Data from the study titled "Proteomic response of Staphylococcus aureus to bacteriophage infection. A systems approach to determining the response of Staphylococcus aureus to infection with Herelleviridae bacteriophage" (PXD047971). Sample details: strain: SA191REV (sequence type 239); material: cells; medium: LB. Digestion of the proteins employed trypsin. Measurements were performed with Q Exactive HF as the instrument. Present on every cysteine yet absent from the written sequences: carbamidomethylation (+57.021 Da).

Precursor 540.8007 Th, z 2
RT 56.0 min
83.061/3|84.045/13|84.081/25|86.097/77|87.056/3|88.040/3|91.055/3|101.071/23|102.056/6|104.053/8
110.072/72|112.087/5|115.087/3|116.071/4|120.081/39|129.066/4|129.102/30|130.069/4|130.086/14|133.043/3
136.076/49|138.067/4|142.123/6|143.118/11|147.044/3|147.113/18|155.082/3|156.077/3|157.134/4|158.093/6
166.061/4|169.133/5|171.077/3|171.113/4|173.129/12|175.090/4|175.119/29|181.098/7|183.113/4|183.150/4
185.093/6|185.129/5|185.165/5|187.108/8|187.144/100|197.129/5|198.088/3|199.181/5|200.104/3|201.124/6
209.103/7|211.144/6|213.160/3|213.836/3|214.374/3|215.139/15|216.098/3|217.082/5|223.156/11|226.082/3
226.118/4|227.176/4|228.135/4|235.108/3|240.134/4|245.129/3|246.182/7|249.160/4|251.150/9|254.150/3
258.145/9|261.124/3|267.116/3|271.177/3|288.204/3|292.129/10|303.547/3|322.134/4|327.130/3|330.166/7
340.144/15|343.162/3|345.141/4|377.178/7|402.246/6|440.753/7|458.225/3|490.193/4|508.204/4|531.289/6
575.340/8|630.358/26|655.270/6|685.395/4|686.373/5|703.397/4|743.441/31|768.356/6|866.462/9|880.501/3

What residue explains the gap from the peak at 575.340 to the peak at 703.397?
The gap comes to 128.057. The residue that fits is glutamine (Q), residue mass 128.059.

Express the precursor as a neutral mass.
Computed: 1079.587 Da. Method: (m/z − 1.00728) × 2.

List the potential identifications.
TLYQSEIVK (confidence 99%)

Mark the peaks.
187.144 is a2, 86.097 is immonium L/I, 136.076 is immonium Y, 129.102 is y1-H2O, 84.081 is immonium K-NH3, 101.071 is immonium Q, 147.113 is y1, 215.139 is b2, 130.086 is y1-NH3, 84.045 is immonium E-H2O, 866.462 is y7, 575.340 is y5, 330.166 is int(SEI), 246.182 is y2, 102.056 is immonium E, 197.129 is b2-H2O, 686.373 is y6-NH3, 345.141 is int(QSE), 685.395 is y6-H2O, 703.397 is y6, 508.204 is int(YQSE), 458.225 is int(QSEI), 327.130 is int(QSE-H2O)